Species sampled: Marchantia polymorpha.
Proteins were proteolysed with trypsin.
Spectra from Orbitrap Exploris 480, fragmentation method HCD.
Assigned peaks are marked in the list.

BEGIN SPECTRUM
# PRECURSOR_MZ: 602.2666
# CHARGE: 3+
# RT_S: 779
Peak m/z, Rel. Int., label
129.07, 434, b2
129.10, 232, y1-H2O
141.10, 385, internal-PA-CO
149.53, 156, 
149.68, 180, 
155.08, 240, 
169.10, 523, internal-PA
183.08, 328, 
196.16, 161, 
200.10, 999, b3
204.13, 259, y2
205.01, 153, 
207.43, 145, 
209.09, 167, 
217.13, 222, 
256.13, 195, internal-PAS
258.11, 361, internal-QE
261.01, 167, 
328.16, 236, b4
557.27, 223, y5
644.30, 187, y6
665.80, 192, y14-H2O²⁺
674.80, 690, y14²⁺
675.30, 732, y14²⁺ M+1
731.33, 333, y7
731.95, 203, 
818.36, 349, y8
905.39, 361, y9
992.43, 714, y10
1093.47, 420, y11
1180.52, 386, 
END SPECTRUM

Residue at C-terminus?
Lysine, K.

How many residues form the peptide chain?
19 residues.

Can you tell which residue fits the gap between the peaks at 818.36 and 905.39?
The peaks are 87.03 apart, matching serine (S) with residue mass 87.03.

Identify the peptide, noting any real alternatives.
GAAQEPASTSSSSSHSEGK
Confidence: 0.99
Close rivals: none

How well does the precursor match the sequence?
Referenced to the computed m/z of 602.2696, the error is -5.1 ppm.

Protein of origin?
Uncharacterized protein (AXG93_773s1450, A0A176WCE1), residues 299 to 317; the same sequence is also encoded elsewhere (other genes: 1).

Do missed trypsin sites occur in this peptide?
No.

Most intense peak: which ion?
The peak at m/z 200.10 is the ion b3, which here means the first 3 residues (GAA), charge 1+.